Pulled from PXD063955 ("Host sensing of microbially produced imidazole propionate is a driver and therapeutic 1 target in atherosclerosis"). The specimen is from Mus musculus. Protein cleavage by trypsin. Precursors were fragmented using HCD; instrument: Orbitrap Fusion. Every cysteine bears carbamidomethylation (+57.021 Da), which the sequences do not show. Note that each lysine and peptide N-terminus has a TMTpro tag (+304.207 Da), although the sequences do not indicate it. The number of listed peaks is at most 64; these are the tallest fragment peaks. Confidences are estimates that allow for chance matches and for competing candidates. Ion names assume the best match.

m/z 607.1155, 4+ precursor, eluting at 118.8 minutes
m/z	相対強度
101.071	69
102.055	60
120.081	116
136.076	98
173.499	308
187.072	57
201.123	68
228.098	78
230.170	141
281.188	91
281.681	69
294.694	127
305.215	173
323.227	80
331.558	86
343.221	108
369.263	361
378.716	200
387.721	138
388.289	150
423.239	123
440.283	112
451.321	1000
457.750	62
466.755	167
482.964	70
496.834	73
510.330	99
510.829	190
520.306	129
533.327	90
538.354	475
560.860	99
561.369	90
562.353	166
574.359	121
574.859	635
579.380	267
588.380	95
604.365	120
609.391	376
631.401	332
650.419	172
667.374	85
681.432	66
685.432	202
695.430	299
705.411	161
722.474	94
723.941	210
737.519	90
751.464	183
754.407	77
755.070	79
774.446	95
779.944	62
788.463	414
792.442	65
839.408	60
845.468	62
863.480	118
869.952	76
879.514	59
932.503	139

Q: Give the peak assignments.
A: 451.321 [y_1] | 579.380 [y_2] | 650.419 [y_3] | 751.464 [y_4] | 737.519 [b_1] | 369.263 [b_1^2+] | 510.829 [b_3^2+] | 574.859 [b_4^2+] | 631.401 [b_5^2+] | 695.430 [b_6^2+] | 723.941 [b_7^2+] | 788.463 [b_8^2+] | 561.369 [y_2-18] | 562.353 [y_2-17] | 281.681 [y_2-17^2+] | 779.944 [b_8-17^2+] | 879.514 [b_10-18^2+] | 187.072 [internal-GE] | 201.123 [internal-VT] | 101.071 [imm Q] | 102.055 [imm E] | 305.215 [intact tag]

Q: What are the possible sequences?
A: KPWQLQGEVTAQK
P(correct): 99%